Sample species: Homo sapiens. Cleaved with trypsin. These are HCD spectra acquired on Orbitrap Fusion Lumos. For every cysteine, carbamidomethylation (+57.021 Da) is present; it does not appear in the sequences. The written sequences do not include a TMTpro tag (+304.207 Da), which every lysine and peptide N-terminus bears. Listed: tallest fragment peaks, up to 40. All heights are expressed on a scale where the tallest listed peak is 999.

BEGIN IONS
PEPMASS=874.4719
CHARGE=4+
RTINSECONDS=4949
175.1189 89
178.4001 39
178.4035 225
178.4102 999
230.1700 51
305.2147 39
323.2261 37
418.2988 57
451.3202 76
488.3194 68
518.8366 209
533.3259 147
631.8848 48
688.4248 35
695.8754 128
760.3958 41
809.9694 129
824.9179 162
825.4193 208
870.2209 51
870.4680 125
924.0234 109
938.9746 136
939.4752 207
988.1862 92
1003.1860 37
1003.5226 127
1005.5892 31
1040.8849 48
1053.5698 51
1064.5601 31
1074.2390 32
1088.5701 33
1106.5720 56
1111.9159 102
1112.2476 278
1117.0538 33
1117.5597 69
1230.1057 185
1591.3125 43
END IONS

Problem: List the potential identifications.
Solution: LDAKPELQDLDEEFRENNIEIVTR
Probability: 99%

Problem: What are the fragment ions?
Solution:
m/z 518.8366: b4++
m/z 825.4193: y13++ M+1
m/z 939.4752: y15++ M+1
m/z 1230.1057: y20++
m/z 824.9179: y13++
m/z 533.3259: b2
m/z 938.9746: y15++
m/z 809.9694: b9++
m/z 695.8754: y11++
m/z 1003.5226: b20+++ M+1
m/z 870.4680: precursor-NH3++++ M+1
m/z 924.0234: b11++
m/z 988.1862: y22+++
m/z 175.1189: y1
m/z 1117.5597: y18++ M+1
m/z 488.3194: y4
m/z 418.2988: b1
m/z 870.2209: precursor-NH3++++
m/z 631.8848: b6++
m/z 1040.8849: b21+++
m/z 760.3958: y12++
m/z 305.2147: cleaved tag
m/z 1003.1860: b20+++
m/z 688.4248: b7++
m/z 1117.0538: y18++

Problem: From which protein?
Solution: WASH complex subunit 5 (WASHC5, Q12768), residues 71 to 94.

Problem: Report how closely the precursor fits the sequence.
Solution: The calculated m/z is 874.4710, so the error is +1.0 ppm.

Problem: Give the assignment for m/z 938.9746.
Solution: m/z 938.9746 corresponds to y15++, i.e. the last 15 residues (LDEEFRENNIEIVTR), charge 2+.

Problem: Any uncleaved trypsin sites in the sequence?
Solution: The enzyme failed to cut after R15, giving a count of 1.